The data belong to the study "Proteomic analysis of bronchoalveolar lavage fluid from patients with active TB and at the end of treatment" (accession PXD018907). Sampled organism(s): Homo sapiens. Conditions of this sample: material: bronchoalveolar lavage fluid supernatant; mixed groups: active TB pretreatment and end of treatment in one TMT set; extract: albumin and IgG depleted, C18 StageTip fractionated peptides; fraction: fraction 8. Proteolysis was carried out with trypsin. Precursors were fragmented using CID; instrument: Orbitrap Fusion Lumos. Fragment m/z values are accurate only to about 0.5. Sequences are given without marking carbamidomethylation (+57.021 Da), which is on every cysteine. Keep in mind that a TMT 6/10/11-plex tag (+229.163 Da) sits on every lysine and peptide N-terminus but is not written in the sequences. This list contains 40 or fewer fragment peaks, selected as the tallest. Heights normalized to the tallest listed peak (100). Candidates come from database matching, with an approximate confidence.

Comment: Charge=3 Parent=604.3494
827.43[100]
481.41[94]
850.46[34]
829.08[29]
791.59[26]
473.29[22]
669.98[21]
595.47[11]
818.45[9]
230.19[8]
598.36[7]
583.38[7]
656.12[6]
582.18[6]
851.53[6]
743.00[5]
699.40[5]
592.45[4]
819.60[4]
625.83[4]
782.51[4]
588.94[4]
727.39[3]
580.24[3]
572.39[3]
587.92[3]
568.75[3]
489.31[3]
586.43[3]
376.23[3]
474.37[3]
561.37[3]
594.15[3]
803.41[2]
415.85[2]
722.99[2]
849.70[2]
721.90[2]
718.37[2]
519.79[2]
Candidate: PSFSSDMKPK [99%]
PTMs: only the fixed ones | Formula: C73[13C]12H138N15[15N]3O22S | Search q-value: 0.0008 | Observed mass: 1810.026 Da
Peak labels: {"y(1)": 376.23, "y(2)": 473.29, "y(2) M+1": 474.37, "y(4)++": 481.41, "b(3)": 561.37, "y(7)++": 625.83, "b(8)++": 669.98, "y(8)++": 699.40, "b(9)++": 718.37, "y(9)++": 743.00, "b(6)": 850.46, "b(6) M+1": 851.53}